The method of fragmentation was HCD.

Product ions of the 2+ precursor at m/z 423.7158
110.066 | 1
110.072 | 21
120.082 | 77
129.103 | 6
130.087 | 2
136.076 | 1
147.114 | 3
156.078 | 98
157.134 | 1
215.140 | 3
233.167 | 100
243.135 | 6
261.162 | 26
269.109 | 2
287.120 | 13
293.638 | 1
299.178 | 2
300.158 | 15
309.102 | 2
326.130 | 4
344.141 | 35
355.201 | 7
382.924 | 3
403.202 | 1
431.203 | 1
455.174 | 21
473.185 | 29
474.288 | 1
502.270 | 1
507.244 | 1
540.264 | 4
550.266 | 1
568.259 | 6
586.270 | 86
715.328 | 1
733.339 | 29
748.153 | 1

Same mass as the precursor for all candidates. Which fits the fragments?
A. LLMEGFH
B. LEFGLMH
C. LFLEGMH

Option: C; peptide: LFLEGMH.

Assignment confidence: 99%
Peak annotations: 110.072 -> H immonium | 120.082 -> F immonium | 156.078 -> y1 | 215.140 -> internal LE-CO | 233.167 -> a2 | 243.135 -> internal LE | 261.162 -> b2 | 269.109 -> y2-H2O | 287.120 -> y2 | 293.638 -> y5++ | 300.158 -> internal LEG | 326.130 -> y3-H2O | 344.141 -> y3 | 431.203 -> internal LEGM | 455.174 -> y4-H2O | 473.185 -> y4 | 568.259 -> y5-H2O | 586.270 -> y5 | 715.328 -> y6-H2O | 733.339 -> y6